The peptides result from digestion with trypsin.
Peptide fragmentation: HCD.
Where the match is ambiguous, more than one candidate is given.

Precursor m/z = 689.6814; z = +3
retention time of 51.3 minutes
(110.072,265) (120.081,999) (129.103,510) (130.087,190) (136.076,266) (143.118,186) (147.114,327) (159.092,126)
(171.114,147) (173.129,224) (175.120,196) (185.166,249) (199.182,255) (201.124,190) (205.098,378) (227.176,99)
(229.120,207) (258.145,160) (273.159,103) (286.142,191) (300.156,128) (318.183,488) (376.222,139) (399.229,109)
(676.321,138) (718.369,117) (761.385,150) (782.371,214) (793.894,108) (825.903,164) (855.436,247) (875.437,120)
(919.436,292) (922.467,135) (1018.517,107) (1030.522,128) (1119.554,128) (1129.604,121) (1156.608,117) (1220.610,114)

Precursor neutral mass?
From (m/z − 1.00728) × 3 we get 2066.022 Da.

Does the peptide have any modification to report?
Yes. On the peptide: oxidation on M14.

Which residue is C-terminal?
The residue is lysine (K).

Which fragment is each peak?
110.072 immonium H | 120.081 immonium F | 129.103 y1-H2O | 130.087 y1-NH3 | 143.118 internal GI-CO | 147.114 y1 | 171.114 internal GI | 173.129 internal TV-CO | 201.124 internal TV | 205.098 b2 | 229.120 internal VE | 258.145 y2-NH3 | 286.142 internal VEG | 300.156 internal EGL | 318.183 b3 | 376.222 y3 | 399.229 internal GIVE | 676.321 y12++ | 761.385 y14++ | 782.371 y7 | 825.903 y15++ | 855.436 y8-CH4SO | 875.437 y16++ | 919.436 y8 | 1018.517 y9 | 1119.554 y10 | 1156.608 y11-CH4SO | 1220.610 y11

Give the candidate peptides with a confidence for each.
FGIVEGLMTTVHSM[Oxidation]TATQK
Match confidence: 99%
Also possible: none close

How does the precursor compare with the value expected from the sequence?
The computed m/z is 689.6798; the error is therefore +2.3 ppm.

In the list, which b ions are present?
b2 and b3.

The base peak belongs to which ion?
mz=120.081; ion=immonium F; description=the immonium ion of phenylalanine

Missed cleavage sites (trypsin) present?
It has none.